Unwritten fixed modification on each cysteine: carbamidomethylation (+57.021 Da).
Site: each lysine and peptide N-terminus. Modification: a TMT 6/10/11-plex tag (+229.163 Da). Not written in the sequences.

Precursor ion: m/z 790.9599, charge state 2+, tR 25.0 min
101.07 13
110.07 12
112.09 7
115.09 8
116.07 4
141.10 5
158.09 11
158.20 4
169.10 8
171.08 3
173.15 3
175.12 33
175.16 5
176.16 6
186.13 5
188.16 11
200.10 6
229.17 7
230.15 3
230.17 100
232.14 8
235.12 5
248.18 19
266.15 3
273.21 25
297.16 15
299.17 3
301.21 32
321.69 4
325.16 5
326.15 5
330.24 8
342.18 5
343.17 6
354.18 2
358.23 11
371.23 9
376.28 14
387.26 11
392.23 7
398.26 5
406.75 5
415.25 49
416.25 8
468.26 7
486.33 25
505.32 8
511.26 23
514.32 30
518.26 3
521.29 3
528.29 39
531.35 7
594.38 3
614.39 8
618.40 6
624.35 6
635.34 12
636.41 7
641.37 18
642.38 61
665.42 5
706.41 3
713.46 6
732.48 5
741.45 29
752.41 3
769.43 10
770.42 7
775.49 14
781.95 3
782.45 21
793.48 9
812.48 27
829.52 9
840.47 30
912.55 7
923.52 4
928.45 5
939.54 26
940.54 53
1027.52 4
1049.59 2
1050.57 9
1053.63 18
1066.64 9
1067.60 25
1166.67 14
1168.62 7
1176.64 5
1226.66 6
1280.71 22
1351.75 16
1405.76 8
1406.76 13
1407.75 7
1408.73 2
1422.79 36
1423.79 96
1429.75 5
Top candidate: ANVQVAQLPAQGR
Confidence in the match: firm, 99%
Close rivals: n/a
PTMs: only the fixed ones
Monoisotopic mass: 1579.8997 Da
Error: +3.5 ppm
Bond coverage: 10 of 12
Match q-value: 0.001
From protein: Neutrophil elastase (ELANE, P08246)
Location: 131-143
Observed mass: 1579.905 Da
Residues the ladder does not order: P9-Q11
Identified fragments:
m/z 101.07: immonium Q
m/z 112.09: immonium R-NH3
m/z 141.10: int PA-CO
m/z 158.09: y_1-NH3
m/z 169.10: int PA
m/z 175.12: y_1
m/z 200.10: int AQ
m/z 230.17: intact tag
m/z 232.14: y_2
m/z 273.21: a_1
m/z 297.16: int PAQ
m/z 299.17: int QVA
m/z 301.21: b_1
m/z 342.18: int NVQ
m/z 343.17: y_3-NH3
m/z 354.18: int PAQG
m/z 387.26: a_2
m/z 415.25: b_2
m/z 486.33: a_3
m/z 511.26: y_5-NH3
m/z 514.32: b_3
m/z 528.29: y_5
m/z 614.39: a_4
m/z 624.35: y_6-NH3
m/z 641.37: y_6
m/z 642.38: b_4
m/z 713.46: a_5
m/z 741.45: b_5
m/z 752.41: y_7-NH3
m/z 769.43: y_7
m/z 781.95: precursor-H2O++
m/z 782.45: precursor-NH3++
m/z 812.48: b_6
m/z 840.47: y_8
m/z 912.55: a_7
m/z 923.52: b_7-NH3
m/z 939.54: y_9
m/z 940.54: b_7
m/z 1050.57: y_10-NH3
m/z 1053.63: b_8
m/z 1067.60: y_10
m/z 1166.67: y_11
m/z 1280.71: y_12

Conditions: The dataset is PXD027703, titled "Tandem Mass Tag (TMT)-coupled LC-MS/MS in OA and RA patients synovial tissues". Sampled organism(s): Homo sapiens. Quantitative proteomics comparing synovial tissue from rheumatoid arthritis and osteoarthritis patients undergoing joint replacement. Patient samples were pooled into three groups per disease, TMT-labelled, combined into one multiplex and fractionated by high pH reversed phase; each run is one fraction of the mixed sample. Sample conditions: run type: fraction series; material: synovial tissue; mixed groups: rheumatoid arthritis pools and osteoarthritis pools; extract: high pH reversed-phase peptide fraction. Enzyme: trypsin. Note that the data were acquired on Q Exactive with HCD fragmentation.